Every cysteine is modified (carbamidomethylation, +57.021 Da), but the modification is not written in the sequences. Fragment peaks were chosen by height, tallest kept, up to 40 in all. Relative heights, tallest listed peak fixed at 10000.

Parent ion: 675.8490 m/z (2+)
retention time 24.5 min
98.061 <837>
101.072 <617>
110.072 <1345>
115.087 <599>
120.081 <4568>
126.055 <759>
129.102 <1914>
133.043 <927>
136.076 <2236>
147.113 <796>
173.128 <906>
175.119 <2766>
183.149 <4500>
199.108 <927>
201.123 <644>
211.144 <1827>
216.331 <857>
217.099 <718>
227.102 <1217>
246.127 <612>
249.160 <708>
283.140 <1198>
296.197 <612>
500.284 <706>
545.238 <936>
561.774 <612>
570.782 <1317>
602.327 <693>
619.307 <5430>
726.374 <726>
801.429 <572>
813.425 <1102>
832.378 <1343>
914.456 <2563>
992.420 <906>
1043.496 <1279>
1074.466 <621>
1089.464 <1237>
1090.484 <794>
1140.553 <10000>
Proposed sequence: LPPETSSYSTLR (confidence 99%)
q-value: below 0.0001 | Species: Echinococcus multilocularis | Precursor neutral mass: 1349.683 Da | Residues whose order the peaks leave open: T5-S6, S7-L11
Peak annotations:
y10 1140.553
y11++ 619.307
a2 183.149
y1 175.119
y8 914.456
Y immonium 136.076
b2 211.144
y10++ 570.782
y9 1043.496
int. PE 227.102
int. PE-CO 199.108
y6 726.374
y10-H2O++ 561.774

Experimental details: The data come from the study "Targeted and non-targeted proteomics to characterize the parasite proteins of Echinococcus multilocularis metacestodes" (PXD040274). Species of origin: Echinococcus multilocularis. The protease used was trypsin. Fragmentation was done with HCD.